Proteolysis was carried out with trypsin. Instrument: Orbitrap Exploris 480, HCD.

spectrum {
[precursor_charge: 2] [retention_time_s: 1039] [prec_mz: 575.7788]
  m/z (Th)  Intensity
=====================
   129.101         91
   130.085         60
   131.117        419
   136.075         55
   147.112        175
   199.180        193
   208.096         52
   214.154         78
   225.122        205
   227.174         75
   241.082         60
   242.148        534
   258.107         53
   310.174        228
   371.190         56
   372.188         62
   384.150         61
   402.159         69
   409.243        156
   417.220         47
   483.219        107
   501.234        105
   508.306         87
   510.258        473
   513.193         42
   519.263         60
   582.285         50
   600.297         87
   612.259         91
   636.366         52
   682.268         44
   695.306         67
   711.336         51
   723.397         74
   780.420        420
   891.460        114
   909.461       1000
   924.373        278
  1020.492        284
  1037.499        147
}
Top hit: ILNDYDNQR (prob. 90%)
Modifications: none
Elemental formula: C48H75N15O18
Monoisotopic mass: 1149.5415 Da
Mass error: +1.4 ppm
Intensity explained: 11%
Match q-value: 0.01
Measured neutral mass: 1149.543 Da
Order taken from the database: N3-D4, Y5-D6, N7-R9
Peak identities: 924.373 -> y7+, 199.180 -> a2+, 227.174 -> b2+, 695.306 -> y5+, 136.075 -> Y immonium, 417.220 -> y3+